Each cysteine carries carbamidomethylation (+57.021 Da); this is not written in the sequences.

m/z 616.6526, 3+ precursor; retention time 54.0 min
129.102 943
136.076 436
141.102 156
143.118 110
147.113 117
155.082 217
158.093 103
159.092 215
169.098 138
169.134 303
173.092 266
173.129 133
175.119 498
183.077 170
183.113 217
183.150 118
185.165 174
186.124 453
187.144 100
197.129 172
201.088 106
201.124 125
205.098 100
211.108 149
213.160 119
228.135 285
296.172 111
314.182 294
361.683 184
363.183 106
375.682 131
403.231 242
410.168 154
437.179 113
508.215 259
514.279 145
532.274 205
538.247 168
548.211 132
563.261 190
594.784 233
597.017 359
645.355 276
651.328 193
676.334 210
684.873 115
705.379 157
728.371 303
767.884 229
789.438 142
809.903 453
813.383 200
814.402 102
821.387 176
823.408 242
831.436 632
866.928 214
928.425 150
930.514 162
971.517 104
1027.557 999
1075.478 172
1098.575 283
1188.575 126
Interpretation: GKQPSDHAPVWLELRD
Posterior probability: 0.99
Could also be: none
Mods: none | Chemical formula: C82H126N24O25 | Calculated mass: 1846.9326 Da | Precursor mass error: +1.8 ppm | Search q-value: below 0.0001 | Taxon: Myxococcus xanthus | Order not fixed by the main ion series: G1-K2, P4-H7, L14-D16
Peak assignments: 1027.557 = y8, 831.436 = y6, 186.124 = b2, 314.182 = b3, 645.355 = y5, 508.215 = PSDHA internal, 823.408 = y14-NH3++, 403.231 = y3, 767.884 = y13++, 159.092 = imm W, 532.274 = y4, 821.387 = b8, 930.514 = y7, 514.279 = y8++, 169.098 = b2-NH3, 375.682 = b7++, 437.179 = PSDH internal, 296.172 = b3-H2O, 814.402 = y6-NH3

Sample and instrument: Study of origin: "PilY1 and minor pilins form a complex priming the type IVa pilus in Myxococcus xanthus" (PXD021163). The sample was obtained from Myxococcus xanthus DK 1622. Conditions of this sample: strain: DK1622 derivative. Cleavage enzyme: trypsin. Source instrument: Q Exactive.